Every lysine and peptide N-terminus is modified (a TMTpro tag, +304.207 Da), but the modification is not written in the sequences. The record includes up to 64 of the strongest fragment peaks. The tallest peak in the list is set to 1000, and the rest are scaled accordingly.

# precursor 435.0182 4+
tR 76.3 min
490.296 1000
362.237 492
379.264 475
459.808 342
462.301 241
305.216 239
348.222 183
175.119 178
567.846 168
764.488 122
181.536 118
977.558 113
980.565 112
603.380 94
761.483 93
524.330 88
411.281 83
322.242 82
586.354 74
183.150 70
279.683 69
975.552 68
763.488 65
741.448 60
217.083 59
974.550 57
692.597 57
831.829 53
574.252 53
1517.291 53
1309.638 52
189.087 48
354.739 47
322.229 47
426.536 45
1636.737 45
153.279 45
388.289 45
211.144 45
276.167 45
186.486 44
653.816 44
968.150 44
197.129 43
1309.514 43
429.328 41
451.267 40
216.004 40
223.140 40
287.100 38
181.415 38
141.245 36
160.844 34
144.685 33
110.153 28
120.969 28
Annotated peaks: 175.119 [y(1)], 276.167 [y(2)], 354.739 [y(3)^2], 411.281 [y(4)^2], 459.808 [y(5)^2], 524.330 [y(6)^2], 567.846 [y(7)^2], 362.237 [b(1)], 490.296 [b(2)], 603.380 [b(3)], 586.354 [b(3)-NH3], 462.301 [a(2)], 183.150 [internal PL-CO], 189.087 [internal SE-CO], 211.144 [internal PL], 217.083 [internal SE], 305.216 [tag ion]
Likeliest peptide: GQISEPLKTR (99%)
Elemental formula: C64[13C]14H135N17[15N]4O22
Precursor error: -0.3 ppm
Share of listed intensity explained: 55%
Cleavages seen: 9 of 9
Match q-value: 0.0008
Protein: Hexokinase-1 (Hk1, P17710)
Position in protein: 826-835

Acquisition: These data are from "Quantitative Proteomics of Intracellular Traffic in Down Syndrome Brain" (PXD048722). Species: Mus musculus. Sample conditions: strain: Ts65Dn x B6C3F1 offspring; material: cerebral cortex synaptic fraction; extract: Triton-insoluble synaptic fraction. The sample was digested using trypsin. Instrument = Orbitrap Fusion.